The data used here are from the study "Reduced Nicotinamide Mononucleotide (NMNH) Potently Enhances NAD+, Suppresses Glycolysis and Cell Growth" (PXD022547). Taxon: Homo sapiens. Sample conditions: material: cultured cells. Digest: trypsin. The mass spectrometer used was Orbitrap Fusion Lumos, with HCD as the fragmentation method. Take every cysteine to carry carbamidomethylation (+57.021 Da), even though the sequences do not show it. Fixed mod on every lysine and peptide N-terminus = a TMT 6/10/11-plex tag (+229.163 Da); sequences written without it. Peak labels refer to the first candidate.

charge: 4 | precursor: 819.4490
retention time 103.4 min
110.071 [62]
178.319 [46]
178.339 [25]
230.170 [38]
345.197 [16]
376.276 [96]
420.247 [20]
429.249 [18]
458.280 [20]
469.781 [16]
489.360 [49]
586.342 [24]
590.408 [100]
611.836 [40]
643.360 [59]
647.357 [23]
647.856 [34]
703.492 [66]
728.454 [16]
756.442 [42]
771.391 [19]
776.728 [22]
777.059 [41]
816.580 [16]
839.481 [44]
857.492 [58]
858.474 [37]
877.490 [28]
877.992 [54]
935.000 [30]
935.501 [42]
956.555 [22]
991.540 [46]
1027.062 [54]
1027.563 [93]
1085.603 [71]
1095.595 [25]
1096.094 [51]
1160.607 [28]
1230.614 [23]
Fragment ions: y1 +K 376.28; y2 +L 489.36; y3 +T 590.41; y4 +L 703.49; y5 +I 816.58; y13^2 877.49; y14^2 +D 935.00; y15^2 +I 991.54; y16^2 +A 1027.06; y17^2 +H 1095.60; b1 +D 345.20; b2 +L 458.28; b3 +Q 586.34; b4 +G 643.36; b5 +L 756.44; b6 +T 857.49; b7 +V 956.56; b8 +E 1085.60; b9^2 +H 611.84; b10^2 +A 647.36; b19^3 776.73; b6-H2O 839.48; a5 728.45; immonium H 110.07; intact tag 230.17; b10^2 isotope 647.86; b19^3 isotope 777.06; y13^2 isotope 877.99; y14^2 isotope 935.50; y16^2 isotope 1027.56; y17^2 isotope 1096.09
Candidate: DLQGLTVEHAIDSFREGETMILTLK, probability 0.99
Molecular formula: C139[13C]8H242N34[15N]2O45S; Calculated mass: 3273.7685 Da; Error: -0.5 ppm; Explained intensity: 86%; Residues the ladder does not order: S13-T19